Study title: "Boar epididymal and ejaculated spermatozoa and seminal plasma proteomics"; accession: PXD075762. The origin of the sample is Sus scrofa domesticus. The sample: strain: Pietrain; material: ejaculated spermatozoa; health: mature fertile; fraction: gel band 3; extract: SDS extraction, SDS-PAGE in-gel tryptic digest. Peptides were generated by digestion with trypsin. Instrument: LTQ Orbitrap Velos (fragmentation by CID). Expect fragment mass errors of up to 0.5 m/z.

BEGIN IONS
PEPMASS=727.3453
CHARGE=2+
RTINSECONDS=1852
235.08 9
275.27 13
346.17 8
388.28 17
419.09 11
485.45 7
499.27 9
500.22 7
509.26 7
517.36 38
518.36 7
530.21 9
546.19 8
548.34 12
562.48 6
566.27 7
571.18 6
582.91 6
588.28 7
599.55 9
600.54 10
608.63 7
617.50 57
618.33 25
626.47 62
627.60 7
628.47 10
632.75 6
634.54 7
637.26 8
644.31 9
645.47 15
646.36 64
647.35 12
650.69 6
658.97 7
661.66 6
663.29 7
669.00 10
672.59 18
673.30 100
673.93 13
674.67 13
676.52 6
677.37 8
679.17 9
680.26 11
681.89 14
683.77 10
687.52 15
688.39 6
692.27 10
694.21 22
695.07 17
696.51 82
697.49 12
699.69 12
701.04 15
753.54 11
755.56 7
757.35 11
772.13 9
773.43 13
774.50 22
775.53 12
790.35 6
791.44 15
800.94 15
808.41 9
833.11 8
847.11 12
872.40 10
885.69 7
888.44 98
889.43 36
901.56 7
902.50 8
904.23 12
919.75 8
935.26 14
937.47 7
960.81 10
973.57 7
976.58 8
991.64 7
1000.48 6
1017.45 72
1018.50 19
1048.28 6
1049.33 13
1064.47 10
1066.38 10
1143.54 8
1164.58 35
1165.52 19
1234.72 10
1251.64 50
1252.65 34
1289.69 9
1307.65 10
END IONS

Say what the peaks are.
275.27 y2 +QK | 388.28 y3 +L | 517.36 y4 +E | 646.36 y5 +E | 774.50 y6 +Q | 888.44 y7 +N | 1017.45 y8 +E | 509.26 y8(2+) | 1164.58 y9 +F | 582.91 y9(2+) | 1251.64 y10 +S | 626.47 y10(2+) | 566.27 b5 | 680.26 b6 +N | 808.41 b7 +Q | 937.47 b8 +E | 1066.38 b9 +E | 1307.65 b11 +LQ | 499.27 y4-H2O | 757.35 y6-NH3 | 1000.48 y8-NH3 | 617.50 y10-H2O(2+) | 548.34 b5-H2O | 663.29 b6-NH3 | 790.35 b7-H2O | 791.44 b7-NH3 | 1289.69 b11-H2O | 518.36 y4 M+1 | 647.35 y5 M+1 | 775.53 y6 M+1 | 889.43 y7 M+1 | 1018.50 y8 M+1 | 1165.52 y9 M+1 | 1252.65 y10 M+1

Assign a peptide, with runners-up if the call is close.
TTSFENQEELQK
Assignment confidence: confident
Close rivals: none

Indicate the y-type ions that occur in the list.
y2, y3, y4, y5, y6, y7, y8, y9 and y10.

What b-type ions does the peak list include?
b5, b6, b7, b8, b9 and b11.